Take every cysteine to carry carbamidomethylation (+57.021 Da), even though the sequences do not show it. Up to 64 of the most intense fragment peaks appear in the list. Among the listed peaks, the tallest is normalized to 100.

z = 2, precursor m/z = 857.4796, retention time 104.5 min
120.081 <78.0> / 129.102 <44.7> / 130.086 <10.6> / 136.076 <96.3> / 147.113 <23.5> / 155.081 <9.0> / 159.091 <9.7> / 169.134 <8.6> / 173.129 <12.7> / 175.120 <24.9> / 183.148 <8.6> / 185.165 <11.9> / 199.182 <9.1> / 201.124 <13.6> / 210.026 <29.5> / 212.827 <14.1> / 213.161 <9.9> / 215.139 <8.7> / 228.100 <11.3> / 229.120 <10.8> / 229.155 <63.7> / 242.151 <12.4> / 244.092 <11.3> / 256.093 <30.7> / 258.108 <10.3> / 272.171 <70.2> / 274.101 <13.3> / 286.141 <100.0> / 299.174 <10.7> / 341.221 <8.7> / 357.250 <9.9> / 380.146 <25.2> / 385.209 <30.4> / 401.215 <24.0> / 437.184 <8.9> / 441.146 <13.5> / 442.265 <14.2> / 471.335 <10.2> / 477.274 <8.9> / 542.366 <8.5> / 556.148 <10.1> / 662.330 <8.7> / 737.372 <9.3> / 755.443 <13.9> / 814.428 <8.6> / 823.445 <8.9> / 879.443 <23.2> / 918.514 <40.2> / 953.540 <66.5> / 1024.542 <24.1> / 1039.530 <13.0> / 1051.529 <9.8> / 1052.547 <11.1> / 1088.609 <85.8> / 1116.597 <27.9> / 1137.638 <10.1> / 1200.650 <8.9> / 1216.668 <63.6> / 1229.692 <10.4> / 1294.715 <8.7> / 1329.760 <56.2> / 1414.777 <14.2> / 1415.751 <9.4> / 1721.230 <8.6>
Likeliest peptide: DGLVLQGLYQLLEPR
How sure: 0.99
Modifications: none
Theoretical neutral mass: 1712.9461 Da
Mass error: -0.9 ppm
Share of listed intensity explained: 45%
Bond coverage: 10 of 14
Neutral mass: 1712.945 Da
Annotated peaks:
b3: 286.141
imm(Y): 136.076
y9: 1088.609
y2: 272.171
y10: 1216.668
y11: 1329.760
y7: 918.514
b4: 385.209
y1: 175.120
y3: 401.215
y6: 755.443
int(LQ): 242.151
int(LV-CO): 185.165
int(LQG): 299.174
int(LV): 213.161
b11: 1200.650
int(VLQ): 341.221

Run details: The sample derives from Homo sapiens. Conditions of this sample: material: lung tissue; clinical group: lung adenocarcinoma tumor; method: nanoLC-MS/MS, Q Exactive Plus, data-dependent, label-free. Acquired with HCD fragmentation.